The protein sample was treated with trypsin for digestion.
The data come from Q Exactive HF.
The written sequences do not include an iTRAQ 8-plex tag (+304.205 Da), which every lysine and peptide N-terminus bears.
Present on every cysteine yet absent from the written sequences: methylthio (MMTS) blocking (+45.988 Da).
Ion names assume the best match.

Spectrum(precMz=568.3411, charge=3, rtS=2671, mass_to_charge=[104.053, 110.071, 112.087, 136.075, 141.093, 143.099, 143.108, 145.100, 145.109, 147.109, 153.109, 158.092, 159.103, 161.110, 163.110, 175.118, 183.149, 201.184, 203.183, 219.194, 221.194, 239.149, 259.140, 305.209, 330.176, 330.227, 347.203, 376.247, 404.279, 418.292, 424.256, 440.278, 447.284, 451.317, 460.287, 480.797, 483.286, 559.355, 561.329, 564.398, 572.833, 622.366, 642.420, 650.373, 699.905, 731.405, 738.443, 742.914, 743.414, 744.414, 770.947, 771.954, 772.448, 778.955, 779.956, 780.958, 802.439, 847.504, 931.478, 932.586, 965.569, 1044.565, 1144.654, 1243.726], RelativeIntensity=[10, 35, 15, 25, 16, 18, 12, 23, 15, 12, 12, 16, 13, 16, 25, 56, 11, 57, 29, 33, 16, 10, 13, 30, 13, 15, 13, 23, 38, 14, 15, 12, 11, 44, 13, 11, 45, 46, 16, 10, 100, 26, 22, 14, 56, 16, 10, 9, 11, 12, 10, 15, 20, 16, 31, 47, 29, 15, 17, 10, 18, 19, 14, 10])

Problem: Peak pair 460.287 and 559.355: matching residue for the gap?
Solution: The gap equals 99.068 and corresponds to valine (V), which has a residue mass of 99.068.

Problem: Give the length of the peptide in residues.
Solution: It contains 13 residues.

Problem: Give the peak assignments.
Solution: imm(R-NH3) at 112.087, y1-NH3 at 158.092, y1 at 175.118, y2-NH3 at 259.140, intact tag at 305.209, y3-NH3 at 330.176, b3 2+ at 330.227, y3 at 347.203, b1 at 404.279, y4 at 460.287, y5 at 559.355, b8 2+ at 572.833, b9 2+ at 622.366, b3-NH3 at 642.420, y12 2+ at 650.373, y7 at 731.405, y8 at 802.439, y9 at 931.478, y10 at 1044.565, b8 at 1144.654, b9 at 1243.726

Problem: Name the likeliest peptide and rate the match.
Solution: VVRLEAGDVIATR (confidence 0.99)

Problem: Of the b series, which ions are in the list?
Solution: b1, b3, b8 and b9.

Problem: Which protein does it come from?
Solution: Cupin type-1 domain-containing protein (LOC123113028, A0A3B6LS14), residues 90 to 102.

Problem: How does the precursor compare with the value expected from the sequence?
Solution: m/z (calc) = 568.3421; error = -1.7 ppm.